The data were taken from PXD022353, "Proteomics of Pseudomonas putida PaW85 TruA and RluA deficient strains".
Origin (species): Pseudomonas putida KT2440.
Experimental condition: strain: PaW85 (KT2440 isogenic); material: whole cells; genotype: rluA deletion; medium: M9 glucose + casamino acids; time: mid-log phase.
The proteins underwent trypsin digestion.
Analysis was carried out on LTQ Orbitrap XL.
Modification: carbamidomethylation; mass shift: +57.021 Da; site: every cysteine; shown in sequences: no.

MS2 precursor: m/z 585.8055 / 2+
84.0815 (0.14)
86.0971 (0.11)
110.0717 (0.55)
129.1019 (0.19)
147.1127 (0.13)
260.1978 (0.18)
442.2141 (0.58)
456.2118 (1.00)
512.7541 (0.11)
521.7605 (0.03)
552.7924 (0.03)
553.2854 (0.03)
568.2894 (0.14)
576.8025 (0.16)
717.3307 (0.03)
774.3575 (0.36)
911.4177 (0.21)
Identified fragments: 147.1127 y1 +K, 260.1978 y2 +I, 717.3307 b7, 774.3575 b8 +G, 911.4177 b9 +H, 456.2118 b9++, 512.7541 b10++ +I, 129.1019 y1-H2O, 576.8025 p-H2O++, 84.0815 imm K-NH3, 86.0971 imm L/I, 110.0717 imm H
Likeliest peptide: RTAMAGEGHIK
Confidence: fairly high
Runners-up: n/a
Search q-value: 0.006
Source protein: D-alanyl-D-alanine carboxypeptidase (dacB, Q88L37)
Location: 400-410
Residues whose order the peaks leave open: R1-E7